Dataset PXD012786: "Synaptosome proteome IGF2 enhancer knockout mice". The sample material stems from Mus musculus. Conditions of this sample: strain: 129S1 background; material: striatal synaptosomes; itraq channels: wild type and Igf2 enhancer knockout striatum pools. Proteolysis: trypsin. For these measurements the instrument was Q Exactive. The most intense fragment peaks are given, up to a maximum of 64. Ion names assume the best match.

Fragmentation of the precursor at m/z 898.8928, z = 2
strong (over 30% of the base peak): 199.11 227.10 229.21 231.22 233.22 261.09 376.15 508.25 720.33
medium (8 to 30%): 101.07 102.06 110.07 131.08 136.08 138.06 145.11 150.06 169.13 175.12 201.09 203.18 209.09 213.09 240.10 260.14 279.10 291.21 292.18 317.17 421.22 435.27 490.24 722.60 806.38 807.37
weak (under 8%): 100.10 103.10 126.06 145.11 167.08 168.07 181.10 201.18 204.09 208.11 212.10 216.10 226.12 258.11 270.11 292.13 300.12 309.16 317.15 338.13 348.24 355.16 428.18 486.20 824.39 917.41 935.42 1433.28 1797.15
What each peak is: [(150.06, "y1+"), (279.10, "y2+"), (376.15, "y3+"), (292.18, "b1+"), (421.22, "b2+"), (508.25, "b3+"), (720.33, "b5+"), (807.37, "b6+"), (935.42, "b7+"), (261.09, "y2-H2O+"), (486.20, "y4-H2O+"), (490.24, "b3-H2O+"), (917.41, "b7-H2O+"), (300.12, "SPD internal"), (355.16, "EQP internal"), (428.18, "PDSQ internal"), (101.07, "immonium Q"), (102.06, "immonium E"), (145.11, "cleaved tag")]
Top hit: [iTRAQ4plex]-FESPDSQASAEQPEM
Probability: 0.99
Modified residues: an iTRAQ 4-plex tag on the N-terminus; Molecular formula: C72[13C]3H113N18[15N]O30S; Calculated monoisotopic mass: 1795.7692 Da; Precursor error: +1.0 ppm; Protein match: Vacuolar protein sorting-associated protein 26A (Vps26a, P40336); Residues: 313-327; Taxon: Mus musculus; Neutral mass: 1795.771 Da